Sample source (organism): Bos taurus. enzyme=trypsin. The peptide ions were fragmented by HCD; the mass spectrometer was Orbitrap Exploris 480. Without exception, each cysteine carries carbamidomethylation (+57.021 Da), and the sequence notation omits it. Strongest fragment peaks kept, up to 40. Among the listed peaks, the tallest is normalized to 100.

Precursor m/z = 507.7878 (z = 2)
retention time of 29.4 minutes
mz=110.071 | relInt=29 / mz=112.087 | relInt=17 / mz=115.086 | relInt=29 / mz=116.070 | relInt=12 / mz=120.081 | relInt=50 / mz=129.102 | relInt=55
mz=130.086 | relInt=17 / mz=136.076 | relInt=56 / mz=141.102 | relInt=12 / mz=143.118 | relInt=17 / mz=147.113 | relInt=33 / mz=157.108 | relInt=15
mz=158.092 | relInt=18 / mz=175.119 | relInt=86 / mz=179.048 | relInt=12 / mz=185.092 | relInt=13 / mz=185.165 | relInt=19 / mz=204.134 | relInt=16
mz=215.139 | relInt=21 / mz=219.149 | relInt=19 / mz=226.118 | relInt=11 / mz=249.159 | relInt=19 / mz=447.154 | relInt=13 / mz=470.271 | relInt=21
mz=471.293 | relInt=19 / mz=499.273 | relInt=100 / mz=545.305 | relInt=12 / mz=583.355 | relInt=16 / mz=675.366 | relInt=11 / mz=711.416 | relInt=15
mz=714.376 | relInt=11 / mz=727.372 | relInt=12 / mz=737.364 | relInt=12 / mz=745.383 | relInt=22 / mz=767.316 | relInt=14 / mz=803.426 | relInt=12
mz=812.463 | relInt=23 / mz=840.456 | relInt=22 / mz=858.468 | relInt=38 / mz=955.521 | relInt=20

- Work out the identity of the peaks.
  112.09: imm R-NH3
157.11: y1-H2O
158.09: y1-NH3
175.12: y1
470.27: b4
499.27: prec-NH3++
545.31: y4
583.36: b5
711.42: b6
727.37: y6-H2O
745.38: y6
812.46: a7
840.46: b7
858.47: y7

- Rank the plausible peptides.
  RLAELQER
Estimated confidence: 99%

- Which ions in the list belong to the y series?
  y1, y4, y6 and y7.

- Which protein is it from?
  Cytoskeleton associated protein 4 (CKAP4, F1ME65), residues 437 to 444.

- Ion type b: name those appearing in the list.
  b4, b5, b6 and b7.